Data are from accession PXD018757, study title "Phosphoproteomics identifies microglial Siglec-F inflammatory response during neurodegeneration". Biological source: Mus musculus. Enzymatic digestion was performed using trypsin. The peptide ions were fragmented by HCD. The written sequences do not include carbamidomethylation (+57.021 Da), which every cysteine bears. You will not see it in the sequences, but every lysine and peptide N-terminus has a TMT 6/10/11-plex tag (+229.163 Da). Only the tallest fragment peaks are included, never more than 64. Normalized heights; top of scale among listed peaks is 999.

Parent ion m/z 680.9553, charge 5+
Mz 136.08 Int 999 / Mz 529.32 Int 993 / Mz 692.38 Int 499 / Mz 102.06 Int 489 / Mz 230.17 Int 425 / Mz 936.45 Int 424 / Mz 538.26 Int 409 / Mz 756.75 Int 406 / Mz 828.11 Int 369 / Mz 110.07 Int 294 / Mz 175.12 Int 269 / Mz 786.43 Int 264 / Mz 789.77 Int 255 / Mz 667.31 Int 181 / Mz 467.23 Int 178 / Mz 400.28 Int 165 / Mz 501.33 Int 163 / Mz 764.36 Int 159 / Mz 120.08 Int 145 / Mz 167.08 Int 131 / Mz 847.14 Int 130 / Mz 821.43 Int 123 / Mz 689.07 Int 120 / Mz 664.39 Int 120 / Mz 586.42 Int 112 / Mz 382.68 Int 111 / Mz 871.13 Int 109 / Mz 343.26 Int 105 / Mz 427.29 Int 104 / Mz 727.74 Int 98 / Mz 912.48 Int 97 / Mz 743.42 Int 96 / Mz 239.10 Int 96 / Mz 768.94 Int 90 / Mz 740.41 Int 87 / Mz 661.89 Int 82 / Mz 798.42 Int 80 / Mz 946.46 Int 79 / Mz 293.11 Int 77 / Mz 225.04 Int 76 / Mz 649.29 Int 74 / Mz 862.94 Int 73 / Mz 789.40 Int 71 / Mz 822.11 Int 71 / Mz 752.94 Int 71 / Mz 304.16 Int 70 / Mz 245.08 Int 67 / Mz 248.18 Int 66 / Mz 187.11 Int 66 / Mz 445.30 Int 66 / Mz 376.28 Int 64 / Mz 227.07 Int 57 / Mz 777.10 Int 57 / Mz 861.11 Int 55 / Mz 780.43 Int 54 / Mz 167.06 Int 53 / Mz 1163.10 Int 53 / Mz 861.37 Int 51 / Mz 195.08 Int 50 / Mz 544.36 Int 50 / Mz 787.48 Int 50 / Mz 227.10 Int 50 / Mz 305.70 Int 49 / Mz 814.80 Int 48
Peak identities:
  102.06 imm E
  136.08 imm Y
  175.12 y1
  187.11 internal VS
  227.07 internal ED-H2O
  227.10 internal PE
  230.17 intact tag
  245.08 internal ED
  293.11 internal EY
  304.16 y2
  343.26 b1
  382.68 y6(2+)
  400.28 b2
  427.29 internal SK-H2O
  445.30 internal SK
  467.23 y3
  501.33 a3
  529.32 b3
  538.26 y4
  544.36 internal VSK
  649.29 y5-H2O
  664.39 a4
  667.31 y5
  689.07 b12(3+)
  692.38 b4
  740.41 b9(2+)
  743.42 b13(3+)
  764.36 y6
  786.43 b14(3+)
  789.40 y15(3+)
  798.42 y11-H3PO4(2+)
  821.43 b5
  862.94 y12-H3PO4(2+)
  912.48 y13-H3PO4(2+)
  936.45 b6
  946.46 y8-H3PO4
First choice: LGEYEDVSKVEKYEIS[+79.9663]PEAYER
ID confidence: 99%
Cleavages seen: 17 of 21 | Protein's organism: Mus musculus